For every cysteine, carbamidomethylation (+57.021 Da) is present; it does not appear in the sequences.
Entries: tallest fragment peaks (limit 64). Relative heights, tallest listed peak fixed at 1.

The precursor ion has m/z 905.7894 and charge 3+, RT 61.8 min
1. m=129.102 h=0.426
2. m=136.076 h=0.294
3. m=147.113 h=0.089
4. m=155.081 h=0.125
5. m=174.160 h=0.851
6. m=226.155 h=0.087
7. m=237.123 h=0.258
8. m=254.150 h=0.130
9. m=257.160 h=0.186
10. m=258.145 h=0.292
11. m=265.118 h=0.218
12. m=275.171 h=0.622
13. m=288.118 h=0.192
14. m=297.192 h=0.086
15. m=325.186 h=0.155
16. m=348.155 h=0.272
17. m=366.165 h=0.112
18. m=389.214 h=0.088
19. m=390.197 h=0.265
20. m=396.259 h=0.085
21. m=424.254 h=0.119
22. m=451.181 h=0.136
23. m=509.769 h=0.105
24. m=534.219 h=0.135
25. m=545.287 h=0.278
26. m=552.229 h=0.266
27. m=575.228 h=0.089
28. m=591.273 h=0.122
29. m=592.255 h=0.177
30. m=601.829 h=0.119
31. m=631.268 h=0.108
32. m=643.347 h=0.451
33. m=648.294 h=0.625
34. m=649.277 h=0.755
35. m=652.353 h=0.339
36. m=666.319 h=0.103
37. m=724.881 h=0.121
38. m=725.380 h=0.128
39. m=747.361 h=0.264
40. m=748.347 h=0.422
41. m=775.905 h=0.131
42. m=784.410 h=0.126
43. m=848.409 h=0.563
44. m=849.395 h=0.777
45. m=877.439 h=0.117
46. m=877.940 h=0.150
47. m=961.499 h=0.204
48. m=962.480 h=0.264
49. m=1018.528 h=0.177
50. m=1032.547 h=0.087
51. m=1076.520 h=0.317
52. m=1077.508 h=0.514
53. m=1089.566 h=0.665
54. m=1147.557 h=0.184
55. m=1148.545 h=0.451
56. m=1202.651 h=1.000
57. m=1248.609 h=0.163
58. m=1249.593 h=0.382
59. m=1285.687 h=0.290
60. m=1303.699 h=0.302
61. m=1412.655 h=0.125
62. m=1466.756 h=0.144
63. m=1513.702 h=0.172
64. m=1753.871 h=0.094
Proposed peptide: GPVAVTLHNEAITYTADITVGSDN(+0.98)QK, confident, 98%
Modified residues: deamidation on N24 | Molecular formula: C117H187N31O43 | Calculated monoisotopic mass: 2714.3399 Da | Error: +2.4 ppm | Cleavages seen: 19 of 25 | From protein: Secreted aspartic protease 5 (SAP5, P43094) | Protein's organism: Candida albicans | Measured neutral mass: 2714.346 Da | Order not fixed by the main ion series: G1-P2, T6-E10, S22-D23
Annotated peaks: 147.11 = y1+ | 275.17 = y2+ | 390.20 = y3+ | 592.26 = y5+ | 649.28 = y6+ | 748.35 = y7+ | 849.40 = y8+ | 962.48 = y9+ | 1077.51 = y10+ | 1148.55 = y11+ | 1249.59 = y12+ | 1412.66 = y13+ | 1513.70 = y14+ | 155.08 = b2+ | 254.15 = b3+ | 325.19 = b4+ | 424.25 = b5+ | 1018.53 = b10+ | 509.77 = b10++ | 1089.57 = b11+ | 545.29 = b11++ | 1202.65 = b12+ | 601.83 = b12++ | 1303.70 = b13+ | 652.35 = b13++ | 1466.76 = b14+ | 784.41 = b15++ | 1753.87 = b17+ | 877.44 = b17++ | 129.10 = y1-H2O+ | 257.16 = y2-H2O+ | 258.15 = y2-NH3+ | 575.23 = y5-NH3+ | 288.12 = y5-NH3++ | 631.27 = y6-H2O+ | 366.17 = y7-NH3++ | 1285.69 = b13-H2O+ | 643.35 = b13-H2O++ | 724.88 = b14-H2O++ | 226.16 = a3+ | 297.19 = a4+ | 396.26 = a5+ | 237.12 = int TY-CO | 265.12 = int TY | 451.18 = int YTAD | 136.08 = Y immonium | 725.38 = b14-H2O++ M+1 | 877.94 = b17++ M+1

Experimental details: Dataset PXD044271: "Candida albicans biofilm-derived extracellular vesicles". Organism: Candida albicans. Sample conditions: strain: SC5314; material: biofilm-derived extracellular vesicles; medium: RPMI 1640 with HEPES; time: 48 h biofilm growth. The peptides result from digestion with trypsin. Run on Q Exactive HF.